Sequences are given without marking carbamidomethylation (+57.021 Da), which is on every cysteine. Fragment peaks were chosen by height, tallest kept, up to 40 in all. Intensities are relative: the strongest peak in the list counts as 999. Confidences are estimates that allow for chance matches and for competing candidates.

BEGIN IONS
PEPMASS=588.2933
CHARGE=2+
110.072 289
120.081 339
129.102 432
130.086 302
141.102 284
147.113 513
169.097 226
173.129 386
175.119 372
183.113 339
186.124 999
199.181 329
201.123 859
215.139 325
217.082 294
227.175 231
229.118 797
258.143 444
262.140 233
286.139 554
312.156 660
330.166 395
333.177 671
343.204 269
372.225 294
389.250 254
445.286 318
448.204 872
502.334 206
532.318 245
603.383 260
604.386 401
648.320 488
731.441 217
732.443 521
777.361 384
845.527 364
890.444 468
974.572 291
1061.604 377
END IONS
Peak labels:
147.113  y1
333.177  y3
448.204  y4
648.320  y6
777.361  y7
890.444  y8
286.139  b3
129.102  y1-H2O
130.086  y1-NH3
258.143  a3
312.156  LES-H2O internal
330.166  LES internal
Call: DGILESLN[Deamidated]GEK, probability 99%
Modifications: deamidation on N8; Formula: C49H82N12O21; Precursor mass error: +0.3 ppm; Share of listed intensity explained: 37%; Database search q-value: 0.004

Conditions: Species in the dataset: Spodoptera frugiperda and Trichoplusia ni. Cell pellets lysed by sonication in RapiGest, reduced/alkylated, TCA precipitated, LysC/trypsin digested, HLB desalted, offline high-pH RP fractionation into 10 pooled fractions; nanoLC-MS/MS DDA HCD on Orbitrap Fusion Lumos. Conditions of this sample: strain: Sf21; material: cells; extract: tryptic peptides, high pH reversed-phase prefractionated; method: MaxQuant Andromeda peak list, HCD FTMS. Digestion was done with trypsin. Peaks come from MaxQuant's processed lists, in which most multiply charged fragments are given as 1+.